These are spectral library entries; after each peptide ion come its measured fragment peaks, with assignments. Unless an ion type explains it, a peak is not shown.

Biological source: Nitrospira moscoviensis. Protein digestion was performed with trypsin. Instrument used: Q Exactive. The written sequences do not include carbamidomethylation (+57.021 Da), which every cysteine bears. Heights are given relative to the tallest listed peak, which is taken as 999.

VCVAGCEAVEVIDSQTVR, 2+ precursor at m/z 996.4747
175.118: 307 y(1)
232.110: 194 a(2)
260.105: 999 b(2)
331.141: 193 internal CVA
359.172: 392 b(3)
375.231: 112 y(3)
388.162: 148 internal CVAG
590.323: 633 y(5)
705.351: 348 y(6)
818.440: 345 y(7)
917.497: 224 y(8)
1046.541: 596 y(9)
1145.609: 301 y(10)
1216.646: 310 y(11)
1505.702: 160 y(13)
1562.730: 450 y(14)
1633.770: 382 y(15)
P(correct): 99%

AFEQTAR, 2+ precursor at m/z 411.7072
84.045: 29 imm E-H2O
101.071: 16 imm Q
102.055: 34 imm E
112.087: 30 imm R-NH3
120.080: 999 imm F
158.092: 52 y(1)-NH3
173.092: 17 internal TA
175.118: 157 y(1)
191.117: 731 a(2)
219.112: 145 b(2)
229.128: 54 y(2)-NH3
240.097: 54 internal EQ-H2O
246.155: 61 y(2)
249.123: 60 internal FE-CO
258.107: 21 internal EQ
277.117: 42 internal FE
330.176: 18 y(3)-NH3
347.201: 127 y(3)
457.246: 24 y(4)-H2O
458.235: 35 y(4)-NH3
475.261: 219 y(4)
586.292: 68 y(5)-H2O
604.302: 414 y(5)
P(correct): 99%

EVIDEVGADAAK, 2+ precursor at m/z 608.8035
84.045: 32 imm E-H2O
84.081: 40 imm K-NH3
86.097: 765 imm L/I
102.055: 64 a(1)
129.102: 72 y(1)-H2O
130.086: 39 y(1)-NH3
147.112: 97 y(1)
200.139: 23 y(2)-H2O
201.122: 999 a(2)
211.106: 161 b(2)-H2O
217.081: 30 internal DE-CO
218.149: 79 y(2)
229.117: 641 b(2)
244.092: 64 internal GAD
245.075: 184 internal DE
258.108: 23 internal ADA
289.185: 194 y(3)
315.127: 105 internal GADA
324.190: 56 b(3)-H2O
343.159: 52 internal VGAD
344.145: 58 internal DEV
358.159: 132 internal IDE
401.164: 21 internal DEVG
404.211: 95 y(4)
439.217: 60 b(4)-H2O
457.227: 36 b(4)
475.247: 67 y(5)
532.270: 414 y(6)
631.339: 187 y(7)
742.364: 56 b(7)
760.380: 152 y(8)
875.401: 280 y(9)
988.487: 137 y(10)
P(correct): 99%

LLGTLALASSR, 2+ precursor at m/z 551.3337
86.097: 999 imm L/I
112.087: 22 imm R-NH3
157.132: 40 internal LA-CO
158.092: 27 y(1)-NH3
159.076: 18 internal GT
171.112: 23 internal LG
175.118: 86 y(1)
185.128: 49 internal LA
187.143: 13 internal TL-CO
199.180: 517 a(2)
215.138: 17 internal TL
227.174: 160 b(2)
245.126: 16 y(2)-NH3
254.149: 51 internal LGT-H2O
262.149: 12 y(2)
272.160: 33 internal LGT
284.194: 19 b(3)
298.211: 19 internal LAL
332.154: 17 y(3)-NH3
343.196: 24 internal GTLA
349.181: 31 y(3)
367.232: 35 b(4)-H2O
385.244: 16 b(4)
420.217: 73 y(4)
533.304: 119 y(5)
586.325: 36 y(6)-H2O
604.338: 190 y(6)
717.422: 110 y(7)
818.465: 39 y(8)
857.475: 41 y(9)-H2O
875.488: 360 y(9)
988.577: 42 y(10)
P(correct): 99%